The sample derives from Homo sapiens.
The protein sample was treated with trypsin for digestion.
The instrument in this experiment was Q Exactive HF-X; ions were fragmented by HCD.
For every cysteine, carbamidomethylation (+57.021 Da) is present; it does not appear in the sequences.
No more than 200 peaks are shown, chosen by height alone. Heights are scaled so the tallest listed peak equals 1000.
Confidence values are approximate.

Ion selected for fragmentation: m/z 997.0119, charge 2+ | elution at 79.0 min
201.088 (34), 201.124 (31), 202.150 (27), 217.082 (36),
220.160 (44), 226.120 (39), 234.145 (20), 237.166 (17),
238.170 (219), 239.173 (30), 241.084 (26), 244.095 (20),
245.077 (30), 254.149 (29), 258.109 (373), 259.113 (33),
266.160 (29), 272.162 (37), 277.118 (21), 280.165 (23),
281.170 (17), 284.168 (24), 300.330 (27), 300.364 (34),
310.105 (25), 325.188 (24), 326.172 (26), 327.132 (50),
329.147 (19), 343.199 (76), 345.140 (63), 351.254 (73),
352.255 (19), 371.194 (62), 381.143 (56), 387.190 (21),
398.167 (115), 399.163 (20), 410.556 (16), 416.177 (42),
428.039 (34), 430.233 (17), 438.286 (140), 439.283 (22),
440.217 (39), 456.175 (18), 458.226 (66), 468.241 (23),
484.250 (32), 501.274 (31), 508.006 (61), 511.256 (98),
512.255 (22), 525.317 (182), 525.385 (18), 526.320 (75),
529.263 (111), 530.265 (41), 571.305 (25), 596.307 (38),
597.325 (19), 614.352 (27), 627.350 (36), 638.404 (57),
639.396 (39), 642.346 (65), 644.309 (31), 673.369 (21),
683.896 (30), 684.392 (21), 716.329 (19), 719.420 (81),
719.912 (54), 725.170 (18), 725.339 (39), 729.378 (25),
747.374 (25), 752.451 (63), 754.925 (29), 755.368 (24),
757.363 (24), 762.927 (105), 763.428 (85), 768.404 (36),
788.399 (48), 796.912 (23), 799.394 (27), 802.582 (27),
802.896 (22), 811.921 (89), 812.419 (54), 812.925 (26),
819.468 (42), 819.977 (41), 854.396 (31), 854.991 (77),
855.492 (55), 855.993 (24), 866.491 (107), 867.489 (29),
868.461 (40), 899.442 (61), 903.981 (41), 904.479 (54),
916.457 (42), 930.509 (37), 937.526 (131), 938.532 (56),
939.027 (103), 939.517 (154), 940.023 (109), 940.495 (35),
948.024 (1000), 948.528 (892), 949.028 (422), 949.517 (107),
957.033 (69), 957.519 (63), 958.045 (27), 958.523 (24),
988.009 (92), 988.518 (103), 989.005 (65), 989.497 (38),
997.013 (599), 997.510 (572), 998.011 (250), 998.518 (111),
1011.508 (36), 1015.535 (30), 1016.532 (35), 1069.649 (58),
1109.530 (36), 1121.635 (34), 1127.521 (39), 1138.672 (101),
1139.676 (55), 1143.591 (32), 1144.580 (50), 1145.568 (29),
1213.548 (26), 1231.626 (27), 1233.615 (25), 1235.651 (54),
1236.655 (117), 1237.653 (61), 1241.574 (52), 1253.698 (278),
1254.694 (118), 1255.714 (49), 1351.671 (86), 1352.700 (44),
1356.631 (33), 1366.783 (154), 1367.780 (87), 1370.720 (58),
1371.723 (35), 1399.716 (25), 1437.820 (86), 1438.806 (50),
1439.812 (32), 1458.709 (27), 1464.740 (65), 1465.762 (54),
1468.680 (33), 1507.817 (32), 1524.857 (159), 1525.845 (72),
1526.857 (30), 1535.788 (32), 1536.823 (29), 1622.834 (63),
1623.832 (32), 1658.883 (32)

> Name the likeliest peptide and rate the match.
GEALSALDS[+79.9663]K[+4.0251]ANNLSSLSK[+4.0251] - almost certain, 99%

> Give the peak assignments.
238.170 y2 | 351.254 y3 | 438.286 y4 | 525.317 y5 | 638.404 y6 | 752.451 y7 | 866.491 y8 | 937.526 y9 | 1069.649 y10 | 1236.655 y11 | 1351.671 y12 | 1464.740 y13 | 1535.788 y14 | 768.404 y14²⁺ | 1622.834 y15 | 811.921 y15²⁺ | 868.461 y16²⁺ | 903.981 y17²⁺ | 258.109 b3 | 371.194 b4 | 458.226 b5 | 529.263 b6 | 642.346 b7 | 1127.521 b11 | 1241.574 b12 | 220.160 y2-H2O | 1138.672 y11-H3PO4 | 1253.698 y12-H3PO4 | 627.350 y12-H3PO4²⁺ | 1366.783 y13-H3PO4 | 683.896 y13-H3PO4²⁺ | 1437.820 y14-H3PO4 | 719.420 y14-H3PO4²⁺ | 1524.857 y15-H3PO4 | 762.927 y15-H3PO4²⁺ | 819.468 y16-H3PO4²⁺ | 854.991 y17-H3PO4²⁺ | 440.217 b5-H2O | 511.256 b6-H2O | 1109.530 b11-H2O | 1143.591 b12-H3PO4 | 1370.720 b14-H3PO4 | 729.378 b15-H3PO4²⁺ | 343.199 a4 | 430.233 a5 | 614.352 a7 | 948.024 prec-H3PO4²⁺ | 988.009 prec-H2O²⁺ | 997.013 prec²⁺ | 201.088 internal-EA | 201.124 internal-LS | 254.149 internal-ALS-H2O | 272.162 internal-ALS | 387.190 internal-SALD | 239.173 y2 isotope | 259.113 b3 isotope | 352.255 y3 isotope | 512.255 b6-H2O isotope | 526.320 y5 isotope | 530.265 b6 isotope | 684.392 y13-H3PO4²⁺ isotope | 763.428 y15-H3PO4²⁺ isotope | 812.419 y15²⁺ isotope | 812.925 y15²⁺ 2nd isotope | 855.492 y17-H3PO4²⁺ isotope | 855.993 y17-H3PO4²⁺ 2nd isotope | 867.489 y8 isotope | 904.479 y17²⁺ isotope | 938.532 y9 isotope | 948.528 prec-H3PO4²⁺ isotope | 949.028 prec-H3PO4²⁺ 2nd isotope | 988.518 prec-H2O²⁺ isotope | 997.510 prec²⁺ isotope | 998.011 prec²⁺ 2nd isotope | 998.518 prec²⁺ 3rd isotope | 1139.676 y11-H3PO4 isotope | 1237.653 y11 isotope | 1254.694 y12-H3PO4 isotope | 1367.780 y13-H3PO4 isotope | 1371.723 b14-H3PO4 isotope | 1623.832 y15 isotope

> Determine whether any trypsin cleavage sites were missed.
No site was missed.

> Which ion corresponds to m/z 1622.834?
m/z 1622.834 is labelled y15, which refers to the last 15 residues (SALDSKANNLSSLSK), charge 1+.

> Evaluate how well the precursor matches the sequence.
Error +3.8 ppm vs. calculated m/z 997.0081.

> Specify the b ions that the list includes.
b3, b4, b5, b6, b7, b11 and b12.